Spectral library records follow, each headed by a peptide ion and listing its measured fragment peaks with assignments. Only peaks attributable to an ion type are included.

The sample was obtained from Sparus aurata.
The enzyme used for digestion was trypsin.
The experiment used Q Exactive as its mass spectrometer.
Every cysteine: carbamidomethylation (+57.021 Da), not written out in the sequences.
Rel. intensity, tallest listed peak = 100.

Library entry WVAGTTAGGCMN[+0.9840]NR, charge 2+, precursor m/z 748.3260
1210.489[36] [y12]|1192.471[4] [y12-18]|1139.453[12] [y11]|1082.422[4] [y10]
981.382[14] [y9]|880.335[13] [y8]|809.299[20] [y7]|752.277[5] [y6]
535.227[5] [y4]|404.187[6] [y3]|289.160[100] [y2]|286.153[21] [b2]
272.134[9] [y2-17]|258.159[76] [a2]|228.133[6] [internal-VAG]|175.118[22] [y1]
159.091[22] [imm W]|158.091[9] [y1-17]
ID confidence: confident, 99%

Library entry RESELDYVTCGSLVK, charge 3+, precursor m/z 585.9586
992.462[6] [b8]|964.468[6] [a8]|893.394[46] [b7]|865.395[5] [a7]
863.461[10] [y8]|764.392[55] [y7]|730.332[100] [b6]|713.306[3] [b6-17]
663.347[15] [y6]|615.306[8] [b5]|503.316[11] [y5]|502.223[19] [b4]
406.137[3] [internal-TCGS]|382.700[4] [y7^2]|359.263[3] [y3]|308.158[5] [b5^2]
305.090[4] [internal-CGS]|262.084[4] [internal-TC]|258.143[4] [internal-GSL]|246.180[7] [y2]
243.133[6] [internal-EL]|240.133[3] [internal-GSL-18]|229.117[4] [internal-LD]|225.122[3] [internal-EL-18]
215.138[20] [y4-17^2]|201.122[8] [internal-VT]|173.128[6] [internal-VT-28]|147.112[17] [y1]
136.075[65] [imm Y]|133.042[3] [imm C(cam)]|130.086[10] [y1-17]|129.102[15] [y1-18]
ID confidence: confident, 99%

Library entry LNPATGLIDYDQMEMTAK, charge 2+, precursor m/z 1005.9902
1615.728[36] [y14]|1515.675[45] [y13+i]|1514.679[40] [y13]|1344.571[62] [y11]
1231.491[100] [y10]|1116.463[42] [y9]|892.911[45] [y16^2+i]|892.413[30] [y16^2]
883.907[32] [y16-18^2+i]|883.405[26] [y16-18^2]|838.377[25] [y7]|710.314[19] [y6]
579.279[17] [y5]|553.333[22] [internal-PATGLI]|450.236[18] [y4]|440.248[55] [internal-PATGL]
327.165[27] [internal-PATG]|325.186[21] [b3]|319.196[31] [y3]|283.139[26] [internal-NPA]
270.143[55] [internal-PAT]|252.133[24] [internal-PAT-18]|228.133[81] [b2]|218.149[17] [y2]
201.122[17] [y2-17]|147.112[54] [y1]
ID confidence: fairly confident, 90%

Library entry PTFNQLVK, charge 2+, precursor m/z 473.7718
849.478[10] [y7]|748.431[9] [y6]|701.356[2] [b6]|673.365[1] [a6]
601.363[4] [y5]|588.274[5] [b5]|571.245[1] [b5-17]|503.257[2] [internal-FNQL]
491.222[2] [internal-TFNQ]|487.321[1] [y4]|460.217[2] [b4]|455.260[1] [internal-NQLV]
390.175[4] [internal-FNQ]|359.263[3] [y3]|356.191[3] [internal-NQL]|328.163[1] [b3-18]
262.117[2] [internal-FN]|249.122[1] [internal-TF]|246.180[5] [y2]|243.107[5] [internal-NQ]
221.127[2] [internal-TF-28]|199.107[9] [b2]|181.096[4] [b2-18]|171.112[18] [a2]
147.112[21] [y1]|130.086[12] [y1-17]|129.102[15] [y1-18]|120.080[9] [imm F]
101.071[4] [imm Q]|87.055[2] [imm N]|86.097[35] [imm L/I]|84.081[12] [imm K-17]
84.045[6] [imm Q-17]|74.060[5] [imm T]|72.081[17] [imm V]|70.065[100] [imm P]
ID confidence: confident, 99%